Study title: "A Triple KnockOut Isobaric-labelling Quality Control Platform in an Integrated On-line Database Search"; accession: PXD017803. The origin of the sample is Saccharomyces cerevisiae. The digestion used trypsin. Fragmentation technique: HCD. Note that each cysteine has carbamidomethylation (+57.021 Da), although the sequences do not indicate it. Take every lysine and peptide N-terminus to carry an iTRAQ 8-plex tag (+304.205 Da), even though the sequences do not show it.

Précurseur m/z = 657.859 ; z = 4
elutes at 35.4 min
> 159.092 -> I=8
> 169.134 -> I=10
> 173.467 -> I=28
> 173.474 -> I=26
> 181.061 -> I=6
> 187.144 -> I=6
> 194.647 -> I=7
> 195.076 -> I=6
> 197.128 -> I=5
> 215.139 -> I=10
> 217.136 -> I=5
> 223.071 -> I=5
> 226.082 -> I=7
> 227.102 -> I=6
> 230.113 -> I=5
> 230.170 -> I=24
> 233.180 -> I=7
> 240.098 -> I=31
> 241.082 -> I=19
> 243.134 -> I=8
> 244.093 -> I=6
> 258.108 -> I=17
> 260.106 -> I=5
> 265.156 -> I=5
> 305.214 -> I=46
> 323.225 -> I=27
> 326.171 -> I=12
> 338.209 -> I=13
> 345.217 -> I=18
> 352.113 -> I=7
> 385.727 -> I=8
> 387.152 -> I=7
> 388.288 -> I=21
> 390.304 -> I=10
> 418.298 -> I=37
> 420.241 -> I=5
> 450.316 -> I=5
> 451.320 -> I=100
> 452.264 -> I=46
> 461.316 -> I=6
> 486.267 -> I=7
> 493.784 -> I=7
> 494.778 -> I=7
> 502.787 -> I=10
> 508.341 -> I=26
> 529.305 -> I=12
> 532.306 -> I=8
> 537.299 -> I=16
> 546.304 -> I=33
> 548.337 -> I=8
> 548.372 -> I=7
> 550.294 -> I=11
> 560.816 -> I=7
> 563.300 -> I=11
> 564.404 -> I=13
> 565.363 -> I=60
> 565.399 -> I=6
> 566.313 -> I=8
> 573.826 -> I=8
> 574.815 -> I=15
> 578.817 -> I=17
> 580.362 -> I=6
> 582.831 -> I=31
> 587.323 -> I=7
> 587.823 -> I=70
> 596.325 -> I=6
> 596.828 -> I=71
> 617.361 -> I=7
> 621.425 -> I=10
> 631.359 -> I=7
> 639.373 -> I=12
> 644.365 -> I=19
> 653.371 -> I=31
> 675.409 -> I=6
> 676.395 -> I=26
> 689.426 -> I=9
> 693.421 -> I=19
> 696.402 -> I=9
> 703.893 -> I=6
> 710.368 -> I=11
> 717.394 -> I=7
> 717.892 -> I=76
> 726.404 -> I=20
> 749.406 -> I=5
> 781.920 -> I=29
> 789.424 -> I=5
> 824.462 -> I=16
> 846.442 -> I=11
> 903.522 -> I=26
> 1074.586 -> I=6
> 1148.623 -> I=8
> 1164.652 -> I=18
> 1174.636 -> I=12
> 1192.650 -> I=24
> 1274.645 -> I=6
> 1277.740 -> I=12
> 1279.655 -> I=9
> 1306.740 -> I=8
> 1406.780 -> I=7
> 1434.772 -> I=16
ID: RLDVDTSTIEQELMQNK
How sure: 99%
Chemical formula: C97[13C]14H190N30[15N]2O38S | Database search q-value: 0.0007 | Observed mass: 2627.407 Da | Order taken from the database: L2-D3, V4-D5
Peak assignments:
int. TI-CO: 187.14
int. TI-H2O: 197.13
int. TI: 215.14
int. EQ-CO: 230.11
int. EQ-H2O: 240.10
int. IE: 243.13
int. EQ: 258.11
int. MQ: 260.11
cleaved tag: 305.21
b3++: 345.22
int. EQE: 387.15
y1: 451.32
b5++: 452.26
b1: 461.32
b6-H2O++: 493.78
b6++: 502.79
b7-H2O++: 537.30
b7++: 546.30
y2-NH3: 548.34
y2: 565.36
b8-H2O++: 587.82
b8++: 596.83
b9-H2O++: 644.37
b9++: 653.37
y3-H2O: 675.41
y3-NH3: 676.40
b3: 689.43
y3: 693.42
b10++: 717.89
b11++: 781.92
y4: 824.46
b12++: 846.44
b5: 903.52
a8: 1164.65
b8-H2O: 1174.64
b8: 1192.65
a10: 1406.78
b10: 1434.77